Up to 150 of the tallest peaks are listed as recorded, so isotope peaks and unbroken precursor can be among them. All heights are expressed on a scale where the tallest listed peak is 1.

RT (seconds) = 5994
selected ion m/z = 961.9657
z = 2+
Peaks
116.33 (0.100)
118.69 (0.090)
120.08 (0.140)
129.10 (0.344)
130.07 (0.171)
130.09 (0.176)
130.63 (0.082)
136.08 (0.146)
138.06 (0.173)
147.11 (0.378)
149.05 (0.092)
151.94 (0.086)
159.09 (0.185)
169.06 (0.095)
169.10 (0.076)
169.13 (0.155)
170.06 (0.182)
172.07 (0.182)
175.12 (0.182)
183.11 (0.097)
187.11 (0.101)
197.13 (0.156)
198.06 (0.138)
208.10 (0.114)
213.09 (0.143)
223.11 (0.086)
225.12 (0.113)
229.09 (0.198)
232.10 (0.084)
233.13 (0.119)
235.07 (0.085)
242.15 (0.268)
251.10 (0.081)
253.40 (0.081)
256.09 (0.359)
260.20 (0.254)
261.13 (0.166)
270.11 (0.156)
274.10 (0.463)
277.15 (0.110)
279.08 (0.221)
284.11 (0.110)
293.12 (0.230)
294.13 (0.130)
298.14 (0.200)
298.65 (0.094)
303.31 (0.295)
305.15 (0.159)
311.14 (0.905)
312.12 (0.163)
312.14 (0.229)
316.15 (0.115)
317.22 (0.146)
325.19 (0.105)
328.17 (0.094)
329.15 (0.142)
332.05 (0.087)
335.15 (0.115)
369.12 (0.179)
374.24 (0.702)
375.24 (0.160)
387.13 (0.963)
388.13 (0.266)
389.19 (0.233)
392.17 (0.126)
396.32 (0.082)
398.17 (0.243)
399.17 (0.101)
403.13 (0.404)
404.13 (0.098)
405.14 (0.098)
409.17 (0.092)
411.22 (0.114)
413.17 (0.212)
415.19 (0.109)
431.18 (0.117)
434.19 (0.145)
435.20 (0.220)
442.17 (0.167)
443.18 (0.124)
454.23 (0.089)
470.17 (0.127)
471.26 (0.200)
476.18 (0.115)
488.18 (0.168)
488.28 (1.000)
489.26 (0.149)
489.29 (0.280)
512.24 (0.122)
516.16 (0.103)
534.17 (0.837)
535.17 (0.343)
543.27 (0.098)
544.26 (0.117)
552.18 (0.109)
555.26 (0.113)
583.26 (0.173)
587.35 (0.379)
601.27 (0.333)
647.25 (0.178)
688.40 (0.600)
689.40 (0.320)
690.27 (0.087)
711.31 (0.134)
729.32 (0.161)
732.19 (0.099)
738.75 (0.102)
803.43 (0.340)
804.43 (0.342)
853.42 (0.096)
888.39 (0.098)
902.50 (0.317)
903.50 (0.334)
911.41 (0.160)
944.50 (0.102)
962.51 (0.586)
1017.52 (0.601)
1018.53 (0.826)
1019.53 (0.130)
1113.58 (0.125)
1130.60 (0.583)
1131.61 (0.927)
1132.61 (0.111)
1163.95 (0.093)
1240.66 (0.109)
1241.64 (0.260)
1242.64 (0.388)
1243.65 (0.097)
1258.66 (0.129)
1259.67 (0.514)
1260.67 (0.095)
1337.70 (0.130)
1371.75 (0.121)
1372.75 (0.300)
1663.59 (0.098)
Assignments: [(129.10, "y(1)-H2O"), (130.09, "y(1)-NH3"), (147.11, "y(1)"), (169.06, "b(2)-H2O"), (229.09, "internal NGG"), (256.09, "b(3)-H2O"), (260.20, "y(2)"), (274.10, "b(3)"), (298.14, "internal VDT-H2O"), (316.15, "internal VDT"), (317.22, "y(3)"), (374.24, "y(4)"), (375.24, "y(4) M+1"), (387.13, "b(4)-H2O"), (388.13, "b(4)-H2O M+1"), (389.19, "internal M[+15.9949]LQ"), (392.17, "internal MM[+15.9949]L"), (405.14, "b(4)"), (431.18, "internal DVDT"), (471.26, "y(5)-NH3"), (488.18, "b(5)-CH4SO"), (488.28, "y(5)"), (489.29, "y(5) M+1"), (534.17, "b(5)-H2O"), (535.17, "b(5)-H2O M+1"), (552.18, "b(5)"), (587.35, "y(6)"), (601.27, "b(6)-CH4SO"), (647.25, "b(6)-H2O"), (688.40, "y(7)"), (689.40, "y(7) M+1"), (729.32, "b(7)-CH4SO"), (803.43, "y(8)"), (804.43, "y(8) M+1"), (888.39, "b(8)-H2O"), (902.50, "y(9)"), (903.50, "y(9) M+1"), (1017.52, "y(10)"), (1113.58, "y(11)-NH3"), (1130.60, "y(11)"), (1240.66, "y(12)-H2O"), (1241.64, "y(12)-NH3"), (1242.64, "y(12)-NH3 M+1"), (1243.65, "y(12)-NH3 M+2"), (1258.66, "y(12)"), (1371.75, "y(13)")]
Sequences that fit:
  EGSMM[+15.9949]LQIDVDTVNGGLK (prob. 95%)
  EGSM[+15.9949]MLQIDVDTVNGGLK (prob. 5%)
The doubt is over which residue is modified.
PTMs: oxidation on M5; Molecular formula: C79H135N21O30S2; Theoretical neutral mass: 1921.9125 Da; Error: +2.3 ppm; Intensity explained: 48%; Bonds covered: 15 of 17; Measured neutral mass: 1921.917 Da

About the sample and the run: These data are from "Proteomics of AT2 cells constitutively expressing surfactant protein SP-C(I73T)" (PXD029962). In terms of species, the sample is from Mus musculus. Sample details: strain: C57BL/6J; material: isolated lung alveolar type 2 cells; genotype: wild type (WT/CreERT). The protease used was trypsin. Instrument used: Q Exactive HF. Fragmentation used: HCD.